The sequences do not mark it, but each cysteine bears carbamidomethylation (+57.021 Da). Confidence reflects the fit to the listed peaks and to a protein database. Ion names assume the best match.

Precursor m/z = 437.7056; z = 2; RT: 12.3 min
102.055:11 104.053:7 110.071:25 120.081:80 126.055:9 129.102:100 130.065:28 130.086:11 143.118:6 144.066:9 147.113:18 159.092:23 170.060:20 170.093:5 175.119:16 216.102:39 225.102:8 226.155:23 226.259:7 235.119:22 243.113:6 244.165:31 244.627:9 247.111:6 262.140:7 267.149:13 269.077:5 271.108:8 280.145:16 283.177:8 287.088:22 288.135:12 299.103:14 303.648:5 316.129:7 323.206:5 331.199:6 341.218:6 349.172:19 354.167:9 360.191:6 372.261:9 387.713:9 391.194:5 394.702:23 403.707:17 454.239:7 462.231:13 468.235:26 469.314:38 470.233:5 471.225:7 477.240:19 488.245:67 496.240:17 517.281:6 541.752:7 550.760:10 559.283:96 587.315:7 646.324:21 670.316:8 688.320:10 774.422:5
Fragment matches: 102.055 Imm-E | 159.092 Imm-W | 280.145 y5++ | 288.135 a2 | 316.129 b2 | 462.231 y4 | 559.283 y5 | 670.316 y6-H2O | 688.320 y6
Possible sequences:
1) WEPSERA (highly likely, 90%)
Calculated mass: 873.3981 Da
Precursor error: -1.6 ppm
Bond coverage: 3 of 6
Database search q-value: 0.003
Measured neutral mass: 873.397 Da
Residues the ladder does not order: S4-A7

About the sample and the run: Enzymatic digestion was performed using trypsin. Acquisition instrument: Orbitrap Exploris 480.